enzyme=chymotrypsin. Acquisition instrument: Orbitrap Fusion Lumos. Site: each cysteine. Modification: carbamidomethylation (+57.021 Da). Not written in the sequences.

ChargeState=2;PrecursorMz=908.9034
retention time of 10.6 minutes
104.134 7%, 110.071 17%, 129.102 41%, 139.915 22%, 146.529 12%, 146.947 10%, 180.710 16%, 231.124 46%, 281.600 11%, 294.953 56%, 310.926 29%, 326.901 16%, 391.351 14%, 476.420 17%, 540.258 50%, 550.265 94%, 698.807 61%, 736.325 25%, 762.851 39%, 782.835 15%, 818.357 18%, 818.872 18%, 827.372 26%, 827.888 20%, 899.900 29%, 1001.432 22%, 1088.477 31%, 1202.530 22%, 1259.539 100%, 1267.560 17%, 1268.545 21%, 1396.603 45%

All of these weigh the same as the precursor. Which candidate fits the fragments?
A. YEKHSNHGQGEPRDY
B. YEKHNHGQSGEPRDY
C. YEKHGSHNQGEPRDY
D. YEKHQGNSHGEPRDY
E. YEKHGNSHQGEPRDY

Pick E, YEKHGNSHQGEPRDY.

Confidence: almost certain, 99%
Interpreted peaks: 1259.54 -> y11, 550.27 -> y4, 698.81 -> y12++, 540.26 -> b4-H2O, 1396.60 -> y12, 762.85 -> y13++, 1088.48 -> y9, 899.90 -> precursor-H2O++, 827.37 -> y14++, 736.33 -> y6, 1202.53 -> y10, 1001.43 -> y8, 818.36 -> b14++, 818.87 -> y14-NH3++, 1267.56 -> b11, 110.07 -> immonium H